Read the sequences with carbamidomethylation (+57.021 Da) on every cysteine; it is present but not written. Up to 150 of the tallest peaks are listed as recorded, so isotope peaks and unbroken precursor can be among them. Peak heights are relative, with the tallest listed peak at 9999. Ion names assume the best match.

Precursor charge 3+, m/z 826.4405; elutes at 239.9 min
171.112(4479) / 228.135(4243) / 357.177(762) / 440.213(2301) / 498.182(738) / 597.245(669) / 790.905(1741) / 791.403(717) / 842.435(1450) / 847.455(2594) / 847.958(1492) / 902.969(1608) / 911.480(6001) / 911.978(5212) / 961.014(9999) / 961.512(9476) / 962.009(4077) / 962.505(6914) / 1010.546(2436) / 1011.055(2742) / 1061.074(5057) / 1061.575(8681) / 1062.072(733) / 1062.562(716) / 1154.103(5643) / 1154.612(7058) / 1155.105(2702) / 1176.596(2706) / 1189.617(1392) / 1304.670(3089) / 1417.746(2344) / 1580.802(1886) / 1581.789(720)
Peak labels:
m/z 1061.575: y10
m/z 1176.596: y11
m/z 1304.670: y12
m/z 1417.746: y13
m/z 1580.802: y14
m/z 790.905: y14 2+
m/z 847.455: y15 2+
m/z 911.480: y16 2+
m/z 961.014: y17 2+
m/z 1010.546: y18 2+
m/z 1061.074: y19 2+
m/z 1154.103: y21 2+
m/z 1189.617: y22 2+
m/z 171.112: b2
m/z 228.135: b3
m/z 357.177: b4
m/z 902.969: y16-NH3 2+
m/z 440.213: b5-H2O
m/z 791.403: y14 2+ M+1
m/z 847.958: y15 2+ M+1
m/z 911.978: y16 2+ M+1
m/z 961.512: y17 2+ M+1
m/z 962.009: y17 2+ M+2
m/z 962.505: y17 2+ M+3
m/z 1011.055: y18 2+ M+1
m/z 1154.612: y21 2+ M+1
m/z 1155.105: y21 2+ M+2
Top candidate: VAGETVVQLYLQDVSASMSRPVK
Reliability: 99%
Alternative assignments: none close
Elemental formula: C108H181N29O35S; Calculated monoisotopic mass: 2476.2996 Da; Cleavages seen: 13 of 22; Protein match: Periplasmic beta-glucosidase (bglX, Q88N13); Protein positions: 679-701

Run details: Taxonomy: Pseudomonas putida KT2440. Enzyme: trypsin. Instrument of acquisition: LTQ Orbitrap XL.